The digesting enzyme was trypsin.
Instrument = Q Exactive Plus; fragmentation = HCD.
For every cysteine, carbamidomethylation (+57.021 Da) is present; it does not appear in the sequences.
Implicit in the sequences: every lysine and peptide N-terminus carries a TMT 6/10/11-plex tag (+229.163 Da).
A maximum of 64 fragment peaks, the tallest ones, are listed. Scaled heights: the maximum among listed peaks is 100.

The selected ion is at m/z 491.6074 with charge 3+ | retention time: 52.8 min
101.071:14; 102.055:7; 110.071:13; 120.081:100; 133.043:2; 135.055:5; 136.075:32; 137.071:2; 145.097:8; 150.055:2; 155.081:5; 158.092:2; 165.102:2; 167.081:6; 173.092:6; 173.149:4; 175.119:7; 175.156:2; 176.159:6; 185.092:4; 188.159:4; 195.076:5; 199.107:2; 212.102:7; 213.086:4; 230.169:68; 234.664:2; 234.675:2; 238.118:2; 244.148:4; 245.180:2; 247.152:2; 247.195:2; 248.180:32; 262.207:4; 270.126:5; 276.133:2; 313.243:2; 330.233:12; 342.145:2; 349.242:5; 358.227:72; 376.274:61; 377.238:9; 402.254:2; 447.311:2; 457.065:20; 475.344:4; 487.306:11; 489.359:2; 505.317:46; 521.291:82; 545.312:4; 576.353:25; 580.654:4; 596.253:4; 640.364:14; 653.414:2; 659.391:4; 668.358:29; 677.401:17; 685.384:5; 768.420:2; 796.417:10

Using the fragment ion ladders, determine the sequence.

With a charge of 3+, the precursor at m/z 491.6074 amounts to 1471.800 Da as a neutral molecule.

y series, reading in from the C-terminus, initial value water plus a proton (19.018):
y1 376.274: +357.256 = K(+229.16)
y2 505.317: +129.043 = E
y3 576.353: +71.036 = A
y4 677.401: +101.048 = T
Step from the last y ion to MH+: 795.41 = residues not identified by this step

Here is the b series, read from the N-terminus and starting from a proton (1.007):
b1 358.227: +357.220 = Q with the terminal +229.16
b2 521.291: +163.064 = Y
b3 668.358: +147.067 = F
b4 796.417: +128.059 = Q

The matched peptide reads QYFQTAEK and has a calculated mass of 1471.808 Da.

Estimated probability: 0.99
Ion assignments: 376.274 is y(1); 505.317 is y(2); 576.353 is y(3); 677.401 is y(4); 358.227 is b(1); 521.291 is b(2); 668.358 is b(3); 796.417 is b(4); 487.306 is y(2)-18; 659.391 is y(4)-18; 330.233 is a(1); 640.364 is a(3); 768.420 is a(4); 145.097 is int TA-28; 155.081 is int TA-18; 173.092 is int TA; 276.133 is int FQ; 101.071 is imm(Q); 102.055 is imm(E); 120.081 is imm(F); 136.075 is imm(Y); 230.169 is whole tag